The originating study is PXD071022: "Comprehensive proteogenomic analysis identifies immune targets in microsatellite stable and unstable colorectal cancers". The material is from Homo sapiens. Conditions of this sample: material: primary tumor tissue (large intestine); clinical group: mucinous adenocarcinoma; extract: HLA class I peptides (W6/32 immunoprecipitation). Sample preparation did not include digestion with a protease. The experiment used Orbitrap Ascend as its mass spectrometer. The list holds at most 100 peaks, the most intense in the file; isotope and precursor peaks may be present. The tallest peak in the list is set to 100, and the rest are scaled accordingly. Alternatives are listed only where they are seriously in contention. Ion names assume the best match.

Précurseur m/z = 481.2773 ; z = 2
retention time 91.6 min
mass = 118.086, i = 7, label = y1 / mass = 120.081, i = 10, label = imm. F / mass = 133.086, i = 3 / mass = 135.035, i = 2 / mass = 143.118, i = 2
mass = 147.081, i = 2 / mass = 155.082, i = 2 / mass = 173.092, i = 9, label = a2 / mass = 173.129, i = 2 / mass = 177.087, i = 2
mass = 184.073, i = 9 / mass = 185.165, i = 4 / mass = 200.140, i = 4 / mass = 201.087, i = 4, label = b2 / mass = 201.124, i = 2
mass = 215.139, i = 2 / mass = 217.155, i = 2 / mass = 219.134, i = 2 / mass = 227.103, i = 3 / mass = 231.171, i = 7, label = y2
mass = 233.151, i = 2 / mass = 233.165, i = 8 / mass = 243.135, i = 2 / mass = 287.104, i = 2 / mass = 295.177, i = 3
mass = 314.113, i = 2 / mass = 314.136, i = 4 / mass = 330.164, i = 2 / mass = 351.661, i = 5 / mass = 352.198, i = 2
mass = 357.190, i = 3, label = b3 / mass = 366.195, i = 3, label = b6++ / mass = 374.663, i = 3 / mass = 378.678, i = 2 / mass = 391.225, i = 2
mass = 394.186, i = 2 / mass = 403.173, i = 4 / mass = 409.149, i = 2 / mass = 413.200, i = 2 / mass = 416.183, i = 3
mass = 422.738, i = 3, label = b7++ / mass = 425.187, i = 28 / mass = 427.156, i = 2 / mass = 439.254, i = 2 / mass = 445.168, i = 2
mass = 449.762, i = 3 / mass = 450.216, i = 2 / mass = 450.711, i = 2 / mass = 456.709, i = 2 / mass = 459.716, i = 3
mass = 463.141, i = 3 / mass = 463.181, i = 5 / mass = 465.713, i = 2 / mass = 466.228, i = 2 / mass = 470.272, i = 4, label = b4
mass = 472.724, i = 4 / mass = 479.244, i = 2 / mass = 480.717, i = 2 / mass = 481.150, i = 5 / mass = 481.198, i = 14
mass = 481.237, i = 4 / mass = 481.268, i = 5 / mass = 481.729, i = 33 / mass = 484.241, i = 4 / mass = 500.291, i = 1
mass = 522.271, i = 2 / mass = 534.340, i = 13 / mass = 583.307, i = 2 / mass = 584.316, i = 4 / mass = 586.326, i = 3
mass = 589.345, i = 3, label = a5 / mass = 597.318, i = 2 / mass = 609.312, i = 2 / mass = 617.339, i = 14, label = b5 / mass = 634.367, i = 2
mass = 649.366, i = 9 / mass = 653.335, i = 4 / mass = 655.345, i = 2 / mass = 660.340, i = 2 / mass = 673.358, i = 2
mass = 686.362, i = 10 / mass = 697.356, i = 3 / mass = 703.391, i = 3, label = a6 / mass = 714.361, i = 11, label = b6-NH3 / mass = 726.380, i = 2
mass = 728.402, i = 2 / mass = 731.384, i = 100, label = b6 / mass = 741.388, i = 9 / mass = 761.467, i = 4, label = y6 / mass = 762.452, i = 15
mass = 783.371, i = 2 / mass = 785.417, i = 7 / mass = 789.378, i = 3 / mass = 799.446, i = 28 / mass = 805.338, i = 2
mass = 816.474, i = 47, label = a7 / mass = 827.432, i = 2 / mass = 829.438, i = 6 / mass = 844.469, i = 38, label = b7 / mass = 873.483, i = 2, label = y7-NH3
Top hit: AERLFNLV - 0.99
Theoretical neutral mass: 960.5393 Da; Precursor error: +0.8 ppm; Matched intensity: 43%; Backbone bonds with an ion: 6 of 7; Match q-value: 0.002; From protein: DnaJ homolog subfamily C member 11 (DNAJC11, Q9NVH1); Location: 55-62; Measured neutral mass: 960.540 Da; Residues the ladder does not order: A1-E2